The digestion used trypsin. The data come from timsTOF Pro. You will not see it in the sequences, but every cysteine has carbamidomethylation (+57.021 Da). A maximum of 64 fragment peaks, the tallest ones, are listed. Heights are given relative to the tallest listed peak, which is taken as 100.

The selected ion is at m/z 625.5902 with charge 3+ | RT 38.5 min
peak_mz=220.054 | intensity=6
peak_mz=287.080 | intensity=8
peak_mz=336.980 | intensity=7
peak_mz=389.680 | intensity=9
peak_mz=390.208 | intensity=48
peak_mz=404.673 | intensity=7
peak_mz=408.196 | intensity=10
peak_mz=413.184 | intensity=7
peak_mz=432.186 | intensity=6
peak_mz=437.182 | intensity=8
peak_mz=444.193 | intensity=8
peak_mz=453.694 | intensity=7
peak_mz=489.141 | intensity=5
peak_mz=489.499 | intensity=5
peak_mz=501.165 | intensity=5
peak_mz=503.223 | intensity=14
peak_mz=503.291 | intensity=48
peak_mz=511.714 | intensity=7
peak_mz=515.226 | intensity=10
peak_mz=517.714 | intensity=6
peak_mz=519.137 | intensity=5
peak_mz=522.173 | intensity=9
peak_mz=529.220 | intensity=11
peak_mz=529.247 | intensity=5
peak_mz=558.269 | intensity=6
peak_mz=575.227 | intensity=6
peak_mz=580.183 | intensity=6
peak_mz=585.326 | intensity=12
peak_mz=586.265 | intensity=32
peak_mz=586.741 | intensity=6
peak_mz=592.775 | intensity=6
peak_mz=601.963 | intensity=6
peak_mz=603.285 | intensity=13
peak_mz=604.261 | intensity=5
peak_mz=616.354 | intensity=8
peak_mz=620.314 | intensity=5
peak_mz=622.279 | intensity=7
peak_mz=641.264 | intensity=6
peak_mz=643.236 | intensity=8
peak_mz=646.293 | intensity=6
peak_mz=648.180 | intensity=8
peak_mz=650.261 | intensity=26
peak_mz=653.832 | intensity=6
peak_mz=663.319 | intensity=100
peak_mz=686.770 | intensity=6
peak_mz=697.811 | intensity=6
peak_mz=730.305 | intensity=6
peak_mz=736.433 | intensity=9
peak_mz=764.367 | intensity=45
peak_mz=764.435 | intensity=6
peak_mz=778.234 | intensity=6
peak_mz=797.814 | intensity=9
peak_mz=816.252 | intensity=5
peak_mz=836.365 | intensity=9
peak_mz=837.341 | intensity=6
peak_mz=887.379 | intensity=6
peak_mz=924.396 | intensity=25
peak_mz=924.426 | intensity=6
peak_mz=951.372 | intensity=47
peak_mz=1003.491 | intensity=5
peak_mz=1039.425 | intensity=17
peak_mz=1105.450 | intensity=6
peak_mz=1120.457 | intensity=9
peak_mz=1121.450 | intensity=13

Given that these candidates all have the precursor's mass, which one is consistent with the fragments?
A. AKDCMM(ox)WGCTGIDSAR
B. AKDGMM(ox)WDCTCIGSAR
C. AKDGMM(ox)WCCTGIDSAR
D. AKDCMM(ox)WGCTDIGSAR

B fits best.

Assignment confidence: near certain, 98%
Peak annotations:
390.208 y4
503.291 y5
663.319 y6
764.367 y7
924.396 y8
1039.425 y9
686.770 y11^2
503.223 b5
650.261 b6
951.372 b8
646.293 y6-NH3
453.694 y8-H2O^2
586.265 b6-CH4SO
604.261 p-CH4SO^3
432.186 KDGM internal
580.183 MM(ox)WD internal